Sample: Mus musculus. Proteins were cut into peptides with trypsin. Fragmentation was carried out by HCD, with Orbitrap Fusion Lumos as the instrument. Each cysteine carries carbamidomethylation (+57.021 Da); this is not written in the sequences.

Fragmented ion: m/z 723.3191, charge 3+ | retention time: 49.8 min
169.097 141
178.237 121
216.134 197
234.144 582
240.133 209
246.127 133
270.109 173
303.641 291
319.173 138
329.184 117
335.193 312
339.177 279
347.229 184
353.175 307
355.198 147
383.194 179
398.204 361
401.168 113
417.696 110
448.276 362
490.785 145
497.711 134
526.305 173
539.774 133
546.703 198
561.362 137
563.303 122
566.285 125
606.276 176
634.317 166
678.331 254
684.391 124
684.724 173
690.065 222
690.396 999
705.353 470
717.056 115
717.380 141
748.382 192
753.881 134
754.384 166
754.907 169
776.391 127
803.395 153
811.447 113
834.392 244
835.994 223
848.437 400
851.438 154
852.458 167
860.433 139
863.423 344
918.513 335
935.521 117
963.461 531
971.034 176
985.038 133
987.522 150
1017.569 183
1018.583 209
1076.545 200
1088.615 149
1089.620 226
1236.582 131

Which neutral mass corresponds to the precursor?
2166.935 Da = 3 × (m/z − 1.00728).

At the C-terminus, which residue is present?
Residue: lysine (K).

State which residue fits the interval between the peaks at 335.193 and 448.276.
The gap comes to 113.083. The residue that fits is leucine or isoleucine (L/I), residue mass 113.084.

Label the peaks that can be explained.
303.641: b5-H3PO4^2+; 335.193: y3; 353.175: b6-H3PO4^2+; 401.168: int DGLD; 417.696: b7-H3PO4^2+; 448.276: y4; 497.711: b8-H3PO4^2+; 546.703: b8^2+; 563.303: y5; 606.276: b5-H3PO4; 678.331: y6; 834.392: b7-H3PO4; 848.437: y8; 963.461: y9; 1076.545: y10; 1236.582: y11

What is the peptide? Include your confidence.
ERHNS(ph)VECLDGLDDISTK [0.95]

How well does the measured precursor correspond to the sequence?
By calculation the m/z is 723.3157, which means an error of +4.7 ppm.

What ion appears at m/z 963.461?
That peak, m/z 963.461, is y9: the last 9 residues (DGLDDISTK), charge 1+.